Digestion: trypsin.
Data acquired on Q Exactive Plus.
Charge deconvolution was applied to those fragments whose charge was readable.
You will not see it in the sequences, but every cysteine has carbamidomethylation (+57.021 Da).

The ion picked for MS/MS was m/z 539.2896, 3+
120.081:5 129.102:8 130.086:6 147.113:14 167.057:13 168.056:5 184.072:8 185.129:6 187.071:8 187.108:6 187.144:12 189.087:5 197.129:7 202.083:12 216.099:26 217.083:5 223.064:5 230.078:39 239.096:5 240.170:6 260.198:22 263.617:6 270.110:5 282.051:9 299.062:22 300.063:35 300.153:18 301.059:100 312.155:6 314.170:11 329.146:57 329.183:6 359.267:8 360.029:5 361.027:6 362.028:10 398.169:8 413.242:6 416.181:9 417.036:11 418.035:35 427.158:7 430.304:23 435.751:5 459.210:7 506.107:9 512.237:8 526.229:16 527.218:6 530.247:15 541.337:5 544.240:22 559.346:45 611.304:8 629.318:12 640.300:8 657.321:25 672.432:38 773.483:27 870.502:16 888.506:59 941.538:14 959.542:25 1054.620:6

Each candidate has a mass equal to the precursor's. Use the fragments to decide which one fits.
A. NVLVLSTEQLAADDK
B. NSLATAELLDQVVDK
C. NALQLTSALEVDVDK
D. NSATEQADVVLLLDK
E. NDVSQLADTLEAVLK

The answer is E, NDVSQLADTLEAVLK. b and y ion matches: 2 for A, 2 for B, 1 for C, 2 for D and 14 for E.

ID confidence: confident
Annotation:
* 888.506 = y8
* 329.146 = b3
* 559.346 = y5
* 230.078 = b2
* 672.432 = y6
* 773.483 = y7
* 216.099 = internal SQ
* 959.542 = y9
* 657.321 = b6
* 430.304 = y4
* 544.240 = b5
* 260.198 = y2
* 870.502 = y8-18
* 526.229 = b5-18
* 941.538 = y9-18
* 147.113 = y1
* 202.083 = a2
* 314.170 = internal LEA
* 416.181 = b4
* 398.169 = b4-18
* 129.102 = y1-18
* 359.267 = y3
* 187.071 = internal AD
* 640.300 = b6-17
* 459.210 = internal DTLE
* 187.108 = internal VS
* 329.183 = internal SQL
* 130.086 = y1-17
* 413.242 = internal LEAV
* 1054.620 = y10-18
* 185.129 = internal LA
* 217.083 = internal DT
* 189.087 = internal DT-28
* 435.751 = y8-18^2+
* 541.337 = y5-18